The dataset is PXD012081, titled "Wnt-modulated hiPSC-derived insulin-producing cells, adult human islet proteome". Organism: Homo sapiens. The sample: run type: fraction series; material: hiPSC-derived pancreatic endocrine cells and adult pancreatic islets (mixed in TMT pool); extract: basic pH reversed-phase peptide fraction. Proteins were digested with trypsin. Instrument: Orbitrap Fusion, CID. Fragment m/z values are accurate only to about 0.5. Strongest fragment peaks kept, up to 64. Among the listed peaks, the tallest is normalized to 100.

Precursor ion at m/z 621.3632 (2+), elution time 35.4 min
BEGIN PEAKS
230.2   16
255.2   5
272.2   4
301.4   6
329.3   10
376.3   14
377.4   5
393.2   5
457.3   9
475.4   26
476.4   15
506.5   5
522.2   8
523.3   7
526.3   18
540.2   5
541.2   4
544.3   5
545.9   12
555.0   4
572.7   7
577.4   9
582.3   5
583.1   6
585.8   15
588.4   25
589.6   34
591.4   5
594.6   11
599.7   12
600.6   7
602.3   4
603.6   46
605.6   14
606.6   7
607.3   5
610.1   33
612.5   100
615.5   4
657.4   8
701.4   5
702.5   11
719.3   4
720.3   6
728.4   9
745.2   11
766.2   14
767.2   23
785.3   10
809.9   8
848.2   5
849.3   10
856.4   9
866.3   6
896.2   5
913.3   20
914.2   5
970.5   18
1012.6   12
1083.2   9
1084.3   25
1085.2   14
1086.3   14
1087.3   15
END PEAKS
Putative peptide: (+229.16)-VQSLAQNPR, very high
Mods: a TMT 6/10/11-plex tag on the N-terminus | Chemical formula: C50[13C]4H93N16[15N]O16 | Mass error: +2.2 ppm | Share of listed intensity explained: 30% | Bonds covered: 7 of 8 | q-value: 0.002 | Taxon: Homo sapiens | Neutral mass: 1240.712 Da | Order not shown by the fragments: P8-R9
Peak annotations: y2 at 272.2, y7 at 785.3, y7++ at 393.2, y8 at 913.3, b1 at 329.3, b2 at 457.3, b3 at 544.3, b4 at 657.4, b5 at 728.4, b6 at 856.4, b7 at 970.5, y2-NH3 at 255.2, b3-H2O at 526.3, a1 at 301.4, precursor-H2O++ at 612.5, y8 isotope at 914.2